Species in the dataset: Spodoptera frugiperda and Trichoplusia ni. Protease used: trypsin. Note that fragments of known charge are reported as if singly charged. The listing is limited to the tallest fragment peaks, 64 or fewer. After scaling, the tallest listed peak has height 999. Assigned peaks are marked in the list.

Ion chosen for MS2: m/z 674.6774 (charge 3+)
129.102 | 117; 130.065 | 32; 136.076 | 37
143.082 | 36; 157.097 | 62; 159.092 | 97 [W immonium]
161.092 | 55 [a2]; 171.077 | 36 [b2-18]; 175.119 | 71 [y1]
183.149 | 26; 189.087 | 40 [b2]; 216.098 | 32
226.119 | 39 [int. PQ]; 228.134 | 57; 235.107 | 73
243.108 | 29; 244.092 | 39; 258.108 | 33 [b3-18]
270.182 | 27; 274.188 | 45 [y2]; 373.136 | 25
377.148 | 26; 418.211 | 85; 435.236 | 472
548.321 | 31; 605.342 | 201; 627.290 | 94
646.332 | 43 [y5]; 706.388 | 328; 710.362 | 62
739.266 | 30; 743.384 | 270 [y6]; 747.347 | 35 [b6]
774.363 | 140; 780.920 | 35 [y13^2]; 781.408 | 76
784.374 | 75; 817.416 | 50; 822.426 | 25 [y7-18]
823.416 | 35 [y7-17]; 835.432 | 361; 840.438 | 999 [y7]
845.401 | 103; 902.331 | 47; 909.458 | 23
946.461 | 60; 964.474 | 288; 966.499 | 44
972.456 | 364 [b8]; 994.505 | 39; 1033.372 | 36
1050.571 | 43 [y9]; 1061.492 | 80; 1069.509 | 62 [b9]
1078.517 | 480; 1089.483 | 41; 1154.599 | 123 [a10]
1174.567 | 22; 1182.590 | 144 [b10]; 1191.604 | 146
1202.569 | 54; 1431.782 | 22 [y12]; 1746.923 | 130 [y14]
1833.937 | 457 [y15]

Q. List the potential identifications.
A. STSWERPQPLPPGWEVR, probability 99%

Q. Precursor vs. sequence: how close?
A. From the calculated m/z, 674.6779, an error of -0.8 ppm follows.